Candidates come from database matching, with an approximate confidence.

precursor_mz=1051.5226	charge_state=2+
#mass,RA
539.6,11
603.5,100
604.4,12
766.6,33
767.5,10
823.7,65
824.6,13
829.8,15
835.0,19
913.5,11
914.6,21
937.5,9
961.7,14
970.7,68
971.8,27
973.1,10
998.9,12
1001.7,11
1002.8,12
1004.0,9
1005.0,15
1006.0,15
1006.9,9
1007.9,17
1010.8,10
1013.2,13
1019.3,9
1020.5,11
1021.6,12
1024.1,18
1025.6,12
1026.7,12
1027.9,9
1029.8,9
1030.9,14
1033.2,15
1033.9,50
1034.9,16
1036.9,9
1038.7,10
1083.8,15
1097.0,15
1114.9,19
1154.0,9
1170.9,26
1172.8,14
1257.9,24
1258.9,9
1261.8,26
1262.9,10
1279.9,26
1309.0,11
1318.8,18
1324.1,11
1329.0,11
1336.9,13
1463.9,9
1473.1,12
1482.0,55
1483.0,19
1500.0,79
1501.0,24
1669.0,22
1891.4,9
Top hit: SIESVEEASSLFGYPLM[+15.9949]VK
Probability: 0.99
Calculated mass: 2101.0289 Da | Error: +0.8 ppm | Cleavages seen: 8 of 18 | Organism: Selaginella moellendorffii | Observed mass: 2101.031 Da
What each peak is:
  603.5 y5
  604.4 y5 iso1
  766.6 y6
  767.5 y6 iso1
  823.7 y7
  824.6 y7 iso1
  914.6 b9-H2O
  970.7 y8
  971.8 y8 iso1
  1001.7 b10-H2O
  1083.8 y9
  1170.9 y10
  1257.9 y11
  1258.9 y11 iso1
  1261.8 b12-H2O
  1262.9 b12-H2O iso1
  1279.9 b12
  1318.8 b13-H2O
  1329.0 y12
  1336.9 b13
  1482.0 b14-H2O
  1483.0 b14-H2O iso1
  1500.0 b14
  1501.0 b14 iso1
  1669.0 y15-NH3

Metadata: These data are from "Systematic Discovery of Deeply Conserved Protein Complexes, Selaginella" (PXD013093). Taxonomy: Selaginella moellendorffii. Sample conditions: run type: fraction series; material: green tissue; extract: native protein extract, size exclusion chromatography; fraction: SEC fraction 12. Proteins were proteolysed with trypsin. Instrument | Orbitrap Fusion Lumos. Fragment tolerance: 0.5 m/z.